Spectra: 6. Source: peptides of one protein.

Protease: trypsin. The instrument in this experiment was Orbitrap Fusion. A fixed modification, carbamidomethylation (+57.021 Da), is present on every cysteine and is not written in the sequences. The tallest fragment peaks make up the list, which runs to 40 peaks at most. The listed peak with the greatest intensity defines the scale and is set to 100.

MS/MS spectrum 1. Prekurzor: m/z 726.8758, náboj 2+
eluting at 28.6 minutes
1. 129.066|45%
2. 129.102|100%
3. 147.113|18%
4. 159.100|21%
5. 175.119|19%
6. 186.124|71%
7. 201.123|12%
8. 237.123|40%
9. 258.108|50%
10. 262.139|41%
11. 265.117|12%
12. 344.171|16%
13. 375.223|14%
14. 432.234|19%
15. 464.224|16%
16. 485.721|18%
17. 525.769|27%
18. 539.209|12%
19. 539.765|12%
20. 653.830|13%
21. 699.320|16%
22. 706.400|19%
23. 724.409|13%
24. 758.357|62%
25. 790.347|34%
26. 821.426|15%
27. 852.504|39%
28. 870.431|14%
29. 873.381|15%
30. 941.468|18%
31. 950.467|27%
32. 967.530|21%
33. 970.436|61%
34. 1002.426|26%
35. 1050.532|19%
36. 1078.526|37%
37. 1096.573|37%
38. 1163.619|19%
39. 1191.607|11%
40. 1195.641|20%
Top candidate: GAEVEDLRAHIDK
Estimated confidence: confident, 99%
Lower-ranked matches: none close
Peak annotations: 147.113 y1; 262.139 y2; 375.223 y3; 852.504 y7; 967.530 y8; 1096.573 y9; 1195.641 y10; 129.066 b2; 258.108 b3; 870.431 b8; 941.468 b9; 1078.526 b10; 539.765 b10++; 1191.607 b11; 129.102 y1-H2O; 1050.532 a10; 1163.619 a11

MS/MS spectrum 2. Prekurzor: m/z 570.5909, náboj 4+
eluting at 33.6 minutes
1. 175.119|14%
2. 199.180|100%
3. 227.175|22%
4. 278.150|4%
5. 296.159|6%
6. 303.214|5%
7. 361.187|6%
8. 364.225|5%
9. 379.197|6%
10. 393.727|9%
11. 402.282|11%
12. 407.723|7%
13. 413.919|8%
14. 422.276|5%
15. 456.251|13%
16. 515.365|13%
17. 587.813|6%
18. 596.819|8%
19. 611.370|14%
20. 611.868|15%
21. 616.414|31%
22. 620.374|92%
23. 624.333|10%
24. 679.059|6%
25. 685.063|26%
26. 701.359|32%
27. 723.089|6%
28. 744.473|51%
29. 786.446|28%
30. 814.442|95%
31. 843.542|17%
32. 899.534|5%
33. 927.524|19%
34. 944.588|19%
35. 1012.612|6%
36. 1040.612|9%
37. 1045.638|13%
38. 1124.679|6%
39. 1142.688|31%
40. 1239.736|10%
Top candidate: LISSLREQLPPTTVQTIVKR
Estimated confidence: confident, 99%
Lower-ranked matches: none close
Peak annotations: 175.119 y1; 303.214 y2; 402.282 y3; 515.365 y4; 616.414 y5; 744.473 y6; 843.542 y7; 422.276 y7++; 944.588 y8; 1045.638 y9; 1142.688 y10; 1239.736 y11; 620.374 y11++; 413.919 y11+++; 685.063 y18+++; 227.175 b2; 927.524 b8; 1040.612 b9; 364.225 y6-NH3++; 1124.679 y10-H2O; 611.370 y11-H2O++; 199.180 a2; 899.534 a8; 1012.612 a9; 278.150 int(PPT-H2O); 296.159 int(PPT); 624.333 int(PPTTVQ); 611.868 y11-H2O++ 13C

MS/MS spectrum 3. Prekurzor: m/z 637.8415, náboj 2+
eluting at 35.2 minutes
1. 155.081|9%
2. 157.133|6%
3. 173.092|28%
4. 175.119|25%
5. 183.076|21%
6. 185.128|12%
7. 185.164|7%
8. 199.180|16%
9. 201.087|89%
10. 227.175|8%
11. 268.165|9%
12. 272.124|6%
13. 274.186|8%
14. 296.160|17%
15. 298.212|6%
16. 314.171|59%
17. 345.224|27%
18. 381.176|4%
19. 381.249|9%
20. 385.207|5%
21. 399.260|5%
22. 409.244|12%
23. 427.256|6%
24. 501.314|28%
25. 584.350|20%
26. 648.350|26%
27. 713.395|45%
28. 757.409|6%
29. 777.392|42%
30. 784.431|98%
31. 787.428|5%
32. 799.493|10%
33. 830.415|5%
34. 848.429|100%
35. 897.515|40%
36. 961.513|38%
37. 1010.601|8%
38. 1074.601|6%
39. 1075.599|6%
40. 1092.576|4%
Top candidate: EALLAEM(+15.99)GVAVR
Estimated confidence: confident, 99%
Lower-ranked matches: none close
Peak annotations: 175.119 y1; 274.186 y2; 345.224 y3; 501.314 y5; 648.350 y6; 777.392 y7; 848.429 y8; 961.513 y9; 1074.601 y10; 201.087 b2; 314.171 b3; 427.256 b4; 584.350 y6-CH4SO; 713.395 y7-CH4SO; 784.431 y8-CH4SO; 830.415 y8-H2O; 897.515 y9-CH4SO; 1010.601 y10-CH4SO; 183.076 b2-H2O; 296.160 b3-H2O; 409.244 b4-H2O; 173.092 a2; 399.260 a4; 157.133 int(AL-CO); 185.128 int(AL); 199.180 int(LL-CO); 227.175 int(LL); 298.212 int(ALL); 1075.599 y10 13C

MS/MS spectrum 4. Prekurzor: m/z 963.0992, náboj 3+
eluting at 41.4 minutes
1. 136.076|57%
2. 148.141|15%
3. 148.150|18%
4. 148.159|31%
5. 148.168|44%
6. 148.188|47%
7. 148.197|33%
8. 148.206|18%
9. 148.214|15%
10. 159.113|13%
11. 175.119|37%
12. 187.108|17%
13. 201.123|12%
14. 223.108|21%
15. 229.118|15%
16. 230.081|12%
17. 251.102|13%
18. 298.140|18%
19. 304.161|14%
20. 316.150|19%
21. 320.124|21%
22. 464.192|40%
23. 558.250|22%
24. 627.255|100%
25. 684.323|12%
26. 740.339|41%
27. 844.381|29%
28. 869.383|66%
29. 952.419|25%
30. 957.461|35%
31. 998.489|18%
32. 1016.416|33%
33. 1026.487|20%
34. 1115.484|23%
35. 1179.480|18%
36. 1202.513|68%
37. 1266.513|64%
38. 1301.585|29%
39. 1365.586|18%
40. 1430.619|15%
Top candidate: VSENQSAQLSYSVEVSYM(+15.99)EIYCER
Estimated confidence: confident, 99%
Lower-ranked matches: none close
Peak annotations: 175.119 y1; 304.161 y2; 464.192 y3; 627.255 y4; 740.339 y5; 869.383 y6; 1016.416 y7; 1179.480 y8; 1266.513 y9; 1365.586 y10; 187.108 b2; 316.150 b3; 558.250 b5; 844.381 b8; 957.461 b9; 952.419 y7-CH4SO; 1115.484 y8-CH4SO; 1202.513 y9-CH4SO; 1301.585 y10-CH4SO; 1430.619 y11-CH4SO; 298.140 b3-H2O; 1026.487 b10-H2O; 159.113 a2; 201.123 int(LS); 223.108 int(SY-CO); 229.118 int(VE); 251.102 int(SY); 136.076 immonium Y

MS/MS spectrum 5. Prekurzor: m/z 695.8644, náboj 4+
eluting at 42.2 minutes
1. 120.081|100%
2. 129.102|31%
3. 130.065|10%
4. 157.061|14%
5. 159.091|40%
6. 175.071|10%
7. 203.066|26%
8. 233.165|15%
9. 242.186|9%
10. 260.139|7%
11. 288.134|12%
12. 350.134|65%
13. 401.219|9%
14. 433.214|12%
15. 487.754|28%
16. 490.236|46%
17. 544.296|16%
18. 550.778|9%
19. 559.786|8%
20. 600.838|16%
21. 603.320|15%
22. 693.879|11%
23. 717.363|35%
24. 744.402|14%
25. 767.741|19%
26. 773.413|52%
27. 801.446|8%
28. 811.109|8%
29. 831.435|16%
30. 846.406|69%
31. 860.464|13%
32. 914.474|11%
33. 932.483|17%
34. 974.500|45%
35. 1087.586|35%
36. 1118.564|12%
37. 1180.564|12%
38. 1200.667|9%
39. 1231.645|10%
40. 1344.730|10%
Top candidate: SDFIPYRDSVLTWLLKENLGGNSR
Estimated confidence: confident, 99%
Lower-ranked matches: none close
Peak annotations: 433.214 y4; 490.236 y5; 603.320 y6; 717.363 y7; 846.406 y8; 974.500 y9; 487.754 y9++; 1087.586 y10; 544.296 y10++; 1200.667 y11; 600.838 y11++; 693.879 y12++; 744.402 y13++; 773.413 y20+++; 811.109 y21+++; 203.066 b2; 350.134 b3; 1180.564 b10; 175.071 a2; 242.186 int(LK); 260.139 int(TW-CO); 288.134 int(TW); 401.219 int(LTW); 120.081 immonium F; 159.091 immonium W

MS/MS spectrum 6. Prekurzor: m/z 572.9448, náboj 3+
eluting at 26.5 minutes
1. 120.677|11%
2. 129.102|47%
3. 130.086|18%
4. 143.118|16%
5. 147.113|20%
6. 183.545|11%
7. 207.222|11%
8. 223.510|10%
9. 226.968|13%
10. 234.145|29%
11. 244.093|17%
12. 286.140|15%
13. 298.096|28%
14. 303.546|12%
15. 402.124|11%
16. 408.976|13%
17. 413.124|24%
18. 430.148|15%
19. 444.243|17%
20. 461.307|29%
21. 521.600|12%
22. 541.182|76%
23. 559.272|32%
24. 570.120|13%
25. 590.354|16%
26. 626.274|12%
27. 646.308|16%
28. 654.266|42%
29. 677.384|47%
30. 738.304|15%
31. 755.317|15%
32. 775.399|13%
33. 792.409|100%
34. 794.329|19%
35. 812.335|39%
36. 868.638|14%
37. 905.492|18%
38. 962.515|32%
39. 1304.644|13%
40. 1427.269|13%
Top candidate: CHDQLTGLDSEKVSK
Estimated confidence: confident, 99%
Lower-ranked matches: none close
Peak annotations: 147.113 y1; 234.145 y2; 461.307 y4; 590.354 y5; 677.384 y6; 792.409 y7; 905.492 y8; 962.515 y9; 298.096 b2; 413.124 b3; 541.182 b4; 654.266 b5; 755.317 b6; 812.335 b7; 129.102 y1-H2O; 130.086 y1-NH3; 444.243 y8-H2O++; 794.329 b7-H2O; 626.274 a5; 244.093 int(DQ); 286.140 int(GLD)

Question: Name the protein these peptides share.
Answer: Kinesin-like protein KIF1C (KIF1C, O43896).

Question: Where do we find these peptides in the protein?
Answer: VSENQSAQLSYSVEVSYMEIYCER (130-153), CHDQLTGLDSEKVSK (229-243), SDFIPYRDSVLTWLLKENLGGNSR (295-318), EALLAEMGVAVR (473-484), LISSLREQLPPTTVQTIVKR (691-710), GAEVEDLRAHIDK (827-839).

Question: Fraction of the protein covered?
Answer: 108 of 1103 residues, which is 10%.